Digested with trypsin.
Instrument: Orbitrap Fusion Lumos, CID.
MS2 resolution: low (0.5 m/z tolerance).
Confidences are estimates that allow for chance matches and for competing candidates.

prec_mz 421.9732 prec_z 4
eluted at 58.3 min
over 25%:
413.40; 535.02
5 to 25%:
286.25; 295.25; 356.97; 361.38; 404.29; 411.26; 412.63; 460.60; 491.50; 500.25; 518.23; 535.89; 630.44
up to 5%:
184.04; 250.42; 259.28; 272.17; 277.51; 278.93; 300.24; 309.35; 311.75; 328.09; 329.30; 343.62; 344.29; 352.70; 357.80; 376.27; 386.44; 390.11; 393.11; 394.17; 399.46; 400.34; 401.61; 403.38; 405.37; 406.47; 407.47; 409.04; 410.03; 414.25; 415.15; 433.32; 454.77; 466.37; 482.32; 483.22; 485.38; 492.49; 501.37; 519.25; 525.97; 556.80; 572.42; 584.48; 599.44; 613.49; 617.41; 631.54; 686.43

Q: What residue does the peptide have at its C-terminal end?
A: R (arginine).

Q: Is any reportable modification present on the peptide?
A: Yep: carbamidomethylation on C2.

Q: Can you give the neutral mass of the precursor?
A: In daltons, 1683.864, from (m/z − 1.00728) × 4.

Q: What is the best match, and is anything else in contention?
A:
  QC[Carbamidomethyl]QTVSFIVHRPGR - confident, 99%

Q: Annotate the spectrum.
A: 491.50: y8++, 535.02: y9++, 356.97: y9+++, 518.23: b4+, 519.25: b4+ isotope

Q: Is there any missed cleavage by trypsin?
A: It has none.

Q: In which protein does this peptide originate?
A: Ribulose bisphosphate carboxylase small subunit (cbbS, Q31NB2), residues 97 to 110.

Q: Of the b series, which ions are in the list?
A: b4.

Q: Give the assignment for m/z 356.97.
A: You are looking at y9+++ at m/z 356.97, which corresponds to the last 9 residues (SFIVHRPGR), charge 3+.